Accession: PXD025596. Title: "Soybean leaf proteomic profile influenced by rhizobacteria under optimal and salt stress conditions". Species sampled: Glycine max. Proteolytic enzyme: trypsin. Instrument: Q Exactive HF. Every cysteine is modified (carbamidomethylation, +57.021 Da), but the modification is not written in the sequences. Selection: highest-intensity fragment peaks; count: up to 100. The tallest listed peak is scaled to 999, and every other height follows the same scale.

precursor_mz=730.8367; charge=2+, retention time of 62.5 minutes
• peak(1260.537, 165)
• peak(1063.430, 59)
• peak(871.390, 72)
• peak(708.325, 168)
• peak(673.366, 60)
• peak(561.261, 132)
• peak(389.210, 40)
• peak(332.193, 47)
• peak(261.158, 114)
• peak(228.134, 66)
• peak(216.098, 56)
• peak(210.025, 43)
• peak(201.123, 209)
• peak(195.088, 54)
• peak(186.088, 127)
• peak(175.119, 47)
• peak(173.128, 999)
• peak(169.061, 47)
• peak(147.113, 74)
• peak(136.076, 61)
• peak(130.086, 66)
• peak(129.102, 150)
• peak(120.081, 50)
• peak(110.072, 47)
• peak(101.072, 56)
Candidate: SISSSQYFGDQNK
Match probability: 99%
Error: +0.6 ppm
Protein match: Arf-GAP domain-containing protein (LOC100785169, I1KX25)
Residues the ladder does not order: S1-I2, S3-Q6, G9-D10
Fragment ions:
y(1)	147.113
y(2)	261.158
y(3)	389.210
y(5)	561.261
y(6)	708.325
y(7)	871.390
y(11)	1260.537
b(2)	201.123
y(1)-H2O	129.102
y(1)-NH3	130.086
a(2)	173.128
int SQ	216.098
Imm-Q	101.072
Imm-F	120.081
Imm-Y	136.076